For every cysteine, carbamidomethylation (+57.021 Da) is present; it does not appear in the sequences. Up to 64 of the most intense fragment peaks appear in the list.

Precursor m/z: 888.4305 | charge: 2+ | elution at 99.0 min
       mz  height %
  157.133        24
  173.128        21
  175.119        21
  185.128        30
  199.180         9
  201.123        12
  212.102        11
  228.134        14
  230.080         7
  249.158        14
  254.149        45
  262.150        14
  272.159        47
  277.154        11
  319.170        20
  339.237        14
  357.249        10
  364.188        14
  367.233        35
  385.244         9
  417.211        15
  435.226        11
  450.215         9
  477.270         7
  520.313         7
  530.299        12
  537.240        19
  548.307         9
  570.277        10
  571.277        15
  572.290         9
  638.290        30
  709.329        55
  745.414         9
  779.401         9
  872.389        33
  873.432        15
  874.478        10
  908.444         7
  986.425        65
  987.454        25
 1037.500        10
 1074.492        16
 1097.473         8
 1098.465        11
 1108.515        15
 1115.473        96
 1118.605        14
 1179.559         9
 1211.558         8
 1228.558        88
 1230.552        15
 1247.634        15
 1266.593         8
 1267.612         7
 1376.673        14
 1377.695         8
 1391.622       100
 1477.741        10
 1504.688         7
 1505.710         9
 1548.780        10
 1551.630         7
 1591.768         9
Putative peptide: ALSIYLENYATSMGSR (99%)
Modified residues: none | Calculated mass: 1774.8560 Da | Precursor mass error: -5.4 ppm | Bond coverage: 14 of 15 | From protein: T-complex protein 1 subunit alpha (TCP1, P18279) | Residues: 418-433 | Protein's organism: Cricetulus griseus | Neutral mass: 1774.846 Da | Peptide ends: one end was not made by the enzyme | Order not shown by the fragments: A1-L2
Marked peaks: 157.133 (a2), 173.128 (int LS-CO), 175.119 (y1), 185.128 (b2), 201.123 (int LS), 249.158 (int IY-CO), 254.149 (b3-H2O), 262.150 (y2), 272.159 (b3), 277.154 (int IY), 319.170 (y3), 357.249 (a4), 364.188 (int SIY), 367.233 (b4-H2O), 385.244 (b4), 450.215 (y4), 477.270 (int LSIY), 520.313 (a5), 530.299 (b5-H2O), 537.240 (y5), 548.307 (b5), 638.290 (y6), 709.329 (y7), 872.389 (y8), 986.425 (y9), 1097.473 (y10-H2O), 1115.473 (y10), 1228.558 (y11), 1391.622 (y12), 1504.688 (y13)

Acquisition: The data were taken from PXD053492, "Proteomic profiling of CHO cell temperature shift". Organism(s): Cricetulus griseus. Recorded for this sample: strain: CHO-K1 (monoclonal antibody producing); material: cells; medium: SFM-II; treatment: temperature shift to 31 °C. Proteins were subjected to digestion with trypsin. The mass spectrometer used was Orbitrap Eclipse, with HCD as the fragmentation method.